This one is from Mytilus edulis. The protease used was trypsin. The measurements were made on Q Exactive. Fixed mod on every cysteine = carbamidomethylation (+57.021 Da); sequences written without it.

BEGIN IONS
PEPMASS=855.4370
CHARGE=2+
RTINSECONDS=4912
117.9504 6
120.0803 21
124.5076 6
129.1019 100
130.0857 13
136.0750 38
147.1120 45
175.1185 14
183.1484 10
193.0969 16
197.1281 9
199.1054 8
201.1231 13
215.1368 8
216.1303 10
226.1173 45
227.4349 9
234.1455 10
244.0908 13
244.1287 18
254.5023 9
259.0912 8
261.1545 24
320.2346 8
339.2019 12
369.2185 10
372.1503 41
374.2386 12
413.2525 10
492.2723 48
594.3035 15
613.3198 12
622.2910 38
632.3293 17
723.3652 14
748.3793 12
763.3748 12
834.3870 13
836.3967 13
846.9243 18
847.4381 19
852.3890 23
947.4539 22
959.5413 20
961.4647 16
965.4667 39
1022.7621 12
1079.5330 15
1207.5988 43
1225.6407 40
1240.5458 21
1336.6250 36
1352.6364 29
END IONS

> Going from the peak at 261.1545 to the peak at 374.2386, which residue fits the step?
The residue matching the gap of 113.0841 is leucine or isoleucine (L/I), residue mass 113.0841.

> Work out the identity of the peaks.
y1+ = 147.1120, y2+ = 261.1545, y3+ = 374.2386, y5+ = 632.3293, y8+ = 959.5413, y10+ = 1225.6407, y10++ = 613.3198, b2+ = 244.0908, b3+ = 372.1503, b5+ = 622.2910, b7+ = 852.3890, b8+ = 965.4667, b10+ = 1207.5988, b11+ = 1336.6250, y1-H2O+ = 129.1019, y1-NH3+ = 130.0857, y2-NH3+ = 244.1287, b7-H2O+ = 834.3870, b8-H2O+ = 947.4539, p-NH3++ = 846.9243, internal-TL-H2O = 197.1281, internal-TL = 215.1368, internal-EE = 259.0912

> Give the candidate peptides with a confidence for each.
NEQLHETLIEELNK (0.99)

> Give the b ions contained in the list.
b2, b3, b5, b7, b8, b10 and b11.

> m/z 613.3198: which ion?
For m/z 613.3198, the assignment is y10++: the last 10 residues (HETLIEELNK), charge 2+.